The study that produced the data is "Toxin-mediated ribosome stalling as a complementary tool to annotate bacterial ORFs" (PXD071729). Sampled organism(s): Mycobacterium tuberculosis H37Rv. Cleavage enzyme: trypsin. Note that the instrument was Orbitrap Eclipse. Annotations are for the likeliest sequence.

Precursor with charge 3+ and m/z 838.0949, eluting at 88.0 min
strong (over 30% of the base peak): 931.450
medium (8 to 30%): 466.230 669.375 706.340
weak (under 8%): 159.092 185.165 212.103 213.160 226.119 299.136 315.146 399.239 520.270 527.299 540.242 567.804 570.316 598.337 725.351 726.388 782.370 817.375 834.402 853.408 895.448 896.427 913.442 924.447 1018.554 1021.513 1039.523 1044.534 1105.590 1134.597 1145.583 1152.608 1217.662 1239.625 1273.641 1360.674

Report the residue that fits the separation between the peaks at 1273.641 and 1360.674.
Gap: 87.033 | Match: serine (S) | Residue mass: 87.032

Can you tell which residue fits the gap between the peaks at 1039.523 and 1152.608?
The gap is 113.085, which matches leucine or isoleucine (L/I), residue mass 113.084.

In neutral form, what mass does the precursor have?
Subtract 1.00728 from the m/z and multiply the result by 3: 2511.263 Da.

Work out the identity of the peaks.
imm. W at 159.092, a2 at 185.165, b2 at 213.160, PQ internal at 226.119, WQ internal at 315.146, b3 at 399.239, y9++ at 466.230, y5 at 520.270, b4 at 527.299, PQGEQ internal at 540.242, b5 at 598.337, b6 at 669.375, y7 at 706.340, b7 at 726.388, y8-NH3 at 817.375, y8 at 834.402, y9-H2O at 913.442, y9 at 931.450, b10-H2O at 1021.513, b10 at 1039.523, y10 at 1044.534, b11-H2O at 1134.597, y11 at 1145.583, b11 at 1152.608, y13 at 1273.641, y14 at 1360.674

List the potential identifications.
{"VLWQAAGPDTISGATIPQGEQSTGK": "almost certain"}

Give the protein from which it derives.
Immunogenic protein MPT63 (mpt63, P9WIP1), residues 108 to 132.

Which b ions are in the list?
b2, b3, b4, b5, b6, b7, b10 and b11.

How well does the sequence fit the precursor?
The deviation from the calculated m/z of 838.0941 is +0.9 ppm.

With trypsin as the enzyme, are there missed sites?
No missed cleavages.